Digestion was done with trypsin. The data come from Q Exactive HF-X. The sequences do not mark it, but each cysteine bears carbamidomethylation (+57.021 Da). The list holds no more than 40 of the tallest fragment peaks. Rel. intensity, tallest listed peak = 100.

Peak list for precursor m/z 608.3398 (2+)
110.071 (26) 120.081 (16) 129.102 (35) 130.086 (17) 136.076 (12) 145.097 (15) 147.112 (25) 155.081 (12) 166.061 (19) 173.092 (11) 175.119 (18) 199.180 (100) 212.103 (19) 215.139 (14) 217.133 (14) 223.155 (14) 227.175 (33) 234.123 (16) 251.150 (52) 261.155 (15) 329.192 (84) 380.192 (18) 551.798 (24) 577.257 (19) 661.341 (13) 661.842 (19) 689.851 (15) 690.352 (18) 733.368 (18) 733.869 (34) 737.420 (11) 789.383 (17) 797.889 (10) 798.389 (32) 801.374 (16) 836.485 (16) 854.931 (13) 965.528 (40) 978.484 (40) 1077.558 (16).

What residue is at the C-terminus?
Lysine (K).

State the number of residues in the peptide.
11 residues.

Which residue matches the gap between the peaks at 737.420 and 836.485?
The separation is 99.065, consistent with valine (V) at residue mass 99.068.

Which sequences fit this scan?
* LHEVVSGFSLK	very high

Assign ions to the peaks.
{"imm(H)": 110.071, "imm(F)": 120.081, "y1-H2O+": 129.102, "y1-NH3+": 130.086, "y1+": 147.112, "a2+": 223.155, "b2+": 251.150, "b3+": 380.192, "y10++": 551.798, "y7+": 737.420, "y8+": 836.485, "y9+": 965.528}

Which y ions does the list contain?
y1, y7, y8, y9 and y10.